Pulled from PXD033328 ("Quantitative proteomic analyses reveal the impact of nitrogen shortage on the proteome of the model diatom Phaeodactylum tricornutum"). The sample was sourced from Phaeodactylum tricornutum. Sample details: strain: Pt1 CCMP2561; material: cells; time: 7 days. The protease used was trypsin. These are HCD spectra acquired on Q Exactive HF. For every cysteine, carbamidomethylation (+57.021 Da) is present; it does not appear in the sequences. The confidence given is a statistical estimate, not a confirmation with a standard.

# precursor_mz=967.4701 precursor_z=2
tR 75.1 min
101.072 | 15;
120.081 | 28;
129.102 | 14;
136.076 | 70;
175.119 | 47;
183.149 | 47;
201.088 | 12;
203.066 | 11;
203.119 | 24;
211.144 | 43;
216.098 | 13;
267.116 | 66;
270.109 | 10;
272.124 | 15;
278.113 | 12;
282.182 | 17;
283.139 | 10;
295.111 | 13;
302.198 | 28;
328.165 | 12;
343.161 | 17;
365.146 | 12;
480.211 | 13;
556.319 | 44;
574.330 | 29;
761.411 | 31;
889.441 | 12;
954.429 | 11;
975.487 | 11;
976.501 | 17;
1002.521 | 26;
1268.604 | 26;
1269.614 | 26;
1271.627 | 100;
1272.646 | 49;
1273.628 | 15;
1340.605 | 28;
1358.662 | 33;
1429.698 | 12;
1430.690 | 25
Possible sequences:
1. M(ox)FPLASPGDLAEDQTLGR (probable, 90%)
Precursor error: +0.3 ppm
Intensity explained: 44%
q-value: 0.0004
Protein's organism: Phaeodactylum tricornutum
Measured neutral mass: 1932.926 Da
Order not fixed by the main ion series: M1-F2, P3-L4, P7-D9, A11-D13, Q14-G17
Peak identities: 101.07 [Imm-Q] | 120.08 [Imm-F] | 175.12 [y1] | 267.12 [a2] | 270.11 [internal PGD] | 282.18 [internal PLA] | 295.11 [b2] | 328.17 [b3-CH4SO] | 556.32 [y5-H2O] | 574.33 [y5] | 889.44 [y8] | 1002.52 [y9] | 1271.63 [y12] | 1358.66 [y13] | 1429.70 [y14]